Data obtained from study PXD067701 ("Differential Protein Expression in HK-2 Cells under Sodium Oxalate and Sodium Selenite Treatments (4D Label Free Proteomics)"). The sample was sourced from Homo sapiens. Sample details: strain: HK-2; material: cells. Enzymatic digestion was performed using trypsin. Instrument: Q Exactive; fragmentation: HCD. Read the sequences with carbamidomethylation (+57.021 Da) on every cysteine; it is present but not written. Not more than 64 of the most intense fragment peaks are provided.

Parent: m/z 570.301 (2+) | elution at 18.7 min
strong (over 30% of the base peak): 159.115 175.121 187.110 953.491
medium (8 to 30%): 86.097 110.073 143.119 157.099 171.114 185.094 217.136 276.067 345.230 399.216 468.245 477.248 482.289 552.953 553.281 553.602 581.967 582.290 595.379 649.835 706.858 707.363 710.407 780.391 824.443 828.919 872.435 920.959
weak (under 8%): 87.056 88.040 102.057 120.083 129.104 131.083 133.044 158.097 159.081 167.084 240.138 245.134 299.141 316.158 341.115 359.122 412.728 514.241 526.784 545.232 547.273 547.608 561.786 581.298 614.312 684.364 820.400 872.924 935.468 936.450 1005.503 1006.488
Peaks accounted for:
- imm. L/I, 86.097
- imm. N, 87.056
- imm. D, 88.040
- imm. E, 102.057
- imm. H, 110.073
- internal GL-28, 143.119
- y1-17, 158.097
- a2, 159.115
- internal GL, 171.114
- y1, 175.121
- b2, 187.110
- b3, 316.158
- internal END-18, 341.115
- y3, 345.230
- internal END, 359.122
- y7^2, 412.728
- y8-18^2, 468.245
- y8^2, 477.248
- y4, 482.289
- y9^2, 526.784
- b5, 545.232
- precursor-17^2, 561.786
- y5, 595.379
- y6, 710.407
- y7, 824.443
- y8, 953.491
Interpretation: SVENDIHGLR, firm, 99%
Formula: C47H78N16O17; Calculated monoisotopic mass: 1138.5731 Da; Intensity explained: 56%; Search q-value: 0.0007; Source protein: Keratin, type I cytoskeletal 18 (KRT18, P05783); Position in protein: 177-186; Taxon: Homo sapiens; Peptide ends: one end was not made by the enzyme